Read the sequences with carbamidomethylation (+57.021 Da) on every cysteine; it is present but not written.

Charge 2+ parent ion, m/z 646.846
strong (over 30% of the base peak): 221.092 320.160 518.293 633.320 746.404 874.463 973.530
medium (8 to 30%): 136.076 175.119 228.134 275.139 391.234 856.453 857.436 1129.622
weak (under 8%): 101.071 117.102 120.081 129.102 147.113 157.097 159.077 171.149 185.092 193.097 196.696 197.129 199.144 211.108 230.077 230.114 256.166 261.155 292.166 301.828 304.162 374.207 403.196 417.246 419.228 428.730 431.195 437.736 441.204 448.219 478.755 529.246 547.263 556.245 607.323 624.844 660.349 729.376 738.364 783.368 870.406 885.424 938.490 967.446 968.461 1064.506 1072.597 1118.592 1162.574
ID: YGVVQLDTLER
Certainty: firm
Formula: C57H93N15O19; Calculated monoisotopic mass: 1291.6772 Da; Explained intensity: 85%; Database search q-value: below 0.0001; Source protein: Phosphatidate cytidylyltransferase, mitochondrial (SMACR_01181, A0A8S8ZY13); Location: 273-283; Neutral mass: 1291.677 Da
Fragment annotation: {"y7": 874.463, "y8": 973.530, "y6": 746.404, "b3": 320.160, "b2": 221.092, "y5": 633.320, "y4": 518.293, "imm Y": 136.076, "y7-NH3": 857.436, "y1": 175.119, "y10": 1129.622, "y7-H2O": 856.453, "int. VQ": 228.134, "a4": 391.234, "int. VV-CO": 171.149, "y7-H2O 2+": 428.730, "y9": 1072.597, "int. GV-CO": 129.102, "b4": 419.228, "y2": 304.162, "int. VV": 199.144, "a2": 193.097, "a3": 292.166, "int. GVV": 256.166, "y3": 417.246, "int. GV": 157.097, "imm Q": 101.071, "y7 2+": 437.736, "y8-NH3 2+": 478.755, "y6-NH3": 729.376}

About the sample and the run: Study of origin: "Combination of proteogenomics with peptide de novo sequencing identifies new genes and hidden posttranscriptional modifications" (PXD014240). In terms of species, the sample is from Sordaria macrospora. The sample: strain: R19027 (wild type); genotype: wild type; genome: PRJNA391581; material: mycelium; time: 7 days; medium: BMM liquid medium; method: trypsin digestion, pH 8. The digest was prepared with trypsin.